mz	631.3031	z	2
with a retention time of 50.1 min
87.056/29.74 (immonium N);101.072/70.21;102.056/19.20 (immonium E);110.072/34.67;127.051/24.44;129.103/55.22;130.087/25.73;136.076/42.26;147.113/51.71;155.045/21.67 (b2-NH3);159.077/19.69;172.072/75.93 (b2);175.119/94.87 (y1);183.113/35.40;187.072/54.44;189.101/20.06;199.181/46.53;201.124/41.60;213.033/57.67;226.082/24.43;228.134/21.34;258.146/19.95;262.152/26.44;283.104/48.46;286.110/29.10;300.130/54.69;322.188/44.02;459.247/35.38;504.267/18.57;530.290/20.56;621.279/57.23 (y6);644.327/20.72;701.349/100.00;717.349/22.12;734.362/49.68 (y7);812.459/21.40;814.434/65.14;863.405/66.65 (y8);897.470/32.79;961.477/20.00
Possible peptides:
#1 GNNIELGTAC[Carbamidomethyl]GR (confidence 98%)
Error: +2.8 ppm
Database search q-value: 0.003
Taxon: Caenorhabditis elegans
Measured neutral mass: 1260.592 Da
Order taken from the database: G1-N2, N3-I4, G7-G11
Further peaks fit a co-eluting peptide: GNQM[Oxidation]LGNAHFR [z=2] - 300.130 b3 | 322.188 y2 | 459.247 y3 | 644.327 y5 | 701.349 y6 | 814.434 y7

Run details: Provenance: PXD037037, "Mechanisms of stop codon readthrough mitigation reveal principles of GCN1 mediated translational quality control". Species listed for the study: Caenorhabditis elegans and Homo sapiens. The peptides result from digestion with trypsin. The instrument was Q Exactive HF, and the fragmentation method was HCD.